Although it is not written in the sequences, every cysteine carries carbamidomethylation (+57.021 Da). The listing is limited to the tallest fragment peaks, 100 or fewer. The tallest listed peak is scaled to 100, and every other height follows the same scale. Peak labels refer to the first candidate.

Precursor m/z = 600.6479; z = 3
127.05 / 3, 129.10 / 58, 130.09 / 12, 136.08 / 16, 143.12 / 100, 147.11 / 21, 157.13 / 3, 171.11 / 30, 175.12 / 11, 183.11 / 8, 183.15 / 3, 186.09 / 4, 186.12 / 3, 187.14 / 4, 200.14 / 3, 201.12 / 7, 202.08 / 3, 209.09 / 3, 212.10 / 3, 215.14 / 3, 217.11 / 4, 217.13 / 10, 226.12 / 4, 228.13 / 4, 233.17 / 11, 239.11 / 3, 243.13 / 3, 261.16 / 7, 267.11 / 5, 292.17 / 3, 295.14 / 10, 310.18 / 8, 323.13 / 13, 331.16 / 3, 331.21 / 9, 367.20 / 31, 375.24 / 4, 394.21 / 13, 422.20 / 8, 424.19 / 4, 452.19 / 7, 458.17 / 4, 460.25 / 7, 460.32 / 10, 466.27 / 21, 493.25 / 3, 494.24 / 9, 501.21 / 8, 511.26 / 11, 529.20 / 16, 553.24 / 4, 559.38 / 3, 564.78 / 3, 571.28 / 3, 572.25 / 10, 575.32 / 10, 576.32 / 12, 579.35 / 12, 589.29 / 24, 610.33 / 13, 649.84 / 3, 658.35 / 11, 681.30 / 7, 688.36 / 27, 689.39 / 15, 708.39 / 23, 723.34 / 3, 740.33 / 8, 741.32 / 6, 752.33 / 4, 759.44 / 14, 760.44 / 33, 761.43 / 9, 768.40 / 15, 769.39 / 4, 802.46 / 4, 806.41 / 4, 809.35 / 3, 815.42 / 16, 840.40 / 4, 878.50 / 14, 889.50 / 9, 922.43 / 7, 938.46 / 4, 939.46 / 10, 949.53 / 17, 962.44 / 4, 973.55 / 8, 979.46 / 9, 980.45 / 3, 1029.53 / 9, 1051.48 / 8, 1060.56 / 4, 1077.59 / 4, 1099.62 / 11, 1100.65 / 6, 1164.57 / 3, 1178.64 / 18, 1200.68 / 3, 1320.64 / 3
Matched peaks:
143.12 → a2+
129.10 → y1-H2O+
367.20 → y3+
171.11 → b2+
708.39 → y6+
466.27 → y4+
147.11 → y1+
1178.64 → y11+
949.53 → y9+
815.42 → y15++
136.08 → imm. Y
878.50 → y8+
579.35 → y5+
130.09 → y1-NH3+
658.35 → y12++
979.46 → b10+
310.18 → y2+
452.19 → internal ANEH
922.43 → b9+
1077.59 → y10+
806.41 → y15-H2O++
1060.56 → y10-NH3+
962.44 → b10-NH3+
649.84 → y12-NH3++
292.17 → y2-H2O+
723.34 → b7+
ID: GLANEHTQAGIEIVGYK - 99%
Calculated monoisotopic mass: 1798.9214 Da
Error: +0.3 ppm
Intensity explained: 45%
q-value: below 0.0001
Protein match: ATP phosphoribosyltransferase regulatory subunit (hisZ, Q8DTQ5)
Location: 110-126
Observed mass: 1798.922 Da
Order not fixed by the main ion series: G1-L2, A3-E5

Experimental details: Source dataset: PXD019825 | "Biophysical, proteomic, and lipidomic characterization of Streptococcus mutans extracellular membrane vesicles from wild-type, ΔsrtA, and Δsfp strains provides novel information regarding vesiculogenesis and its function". Sample: Streptococcus mutans serotype C. Experimental condition: material: cytoplasmic membrane; medium: Terleckyj defined medium; genotype: srtA deletion. Digestion: trypsin. The mass spectrometer was Q Exactive HF.